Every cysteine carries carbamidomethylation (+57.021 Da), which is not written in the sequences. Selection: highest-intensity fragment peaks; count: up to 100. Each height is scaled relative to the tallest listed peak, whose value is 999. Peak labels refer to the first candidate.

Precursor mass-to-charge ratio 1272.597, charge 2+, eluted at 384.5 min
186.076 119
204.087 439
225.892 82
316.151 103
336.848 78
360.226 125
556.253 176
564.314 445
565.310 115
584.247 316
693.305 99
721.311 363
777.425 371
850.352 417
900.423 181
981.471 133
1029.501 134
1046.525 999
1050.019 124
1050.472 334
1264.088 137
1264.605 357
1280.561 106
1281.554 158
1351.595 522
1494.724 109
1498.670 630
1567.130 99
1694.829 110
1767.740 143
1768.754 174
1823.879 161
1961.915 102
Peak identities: 316.151 [b3] | 360.226 [y3] | 556.253 [a5] | 564.314 [y5] | 584.247 [b5] | 721.311 [b6] | 777.425 [y7] | 850.352 [b7] | 1029.501 [y10-NH3] | 1046.525 [y10] | 1050.472 [b9] | 1264.088 [precursor-NH3++] | 1280.561 [b11] | 1281.554 [b11 M+1] | 1351.595 [b12] | 1494.724 [y14] | 1498.670 [b13] | 1694.829 [y16] | 1823.879 [y17]
Possible peptides:
1. SVEMHHESLTEAFPGDNVGFNVK (0.99)
Mods: none | Calculated monoisotopic mass: 2543.1751 Da | Matched intensity: 72% | Bond coverage: 11 of 22 | Measured neutral mass: 2543.179 Da | Order not shown by the fragments: S1-E3, M4-H5, S8-L9, T10-E11, P14-D16, N17-V18, G19-F20, N21-K23

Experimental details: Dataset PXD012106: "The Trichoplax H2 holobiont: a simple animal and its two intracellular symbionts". The origin of the sample is Trichoplax sp. H2. Sample details: material: whole animals. Protease for the digest: trypsin. MS/MS on Q Exactive, fragmentation by HCD.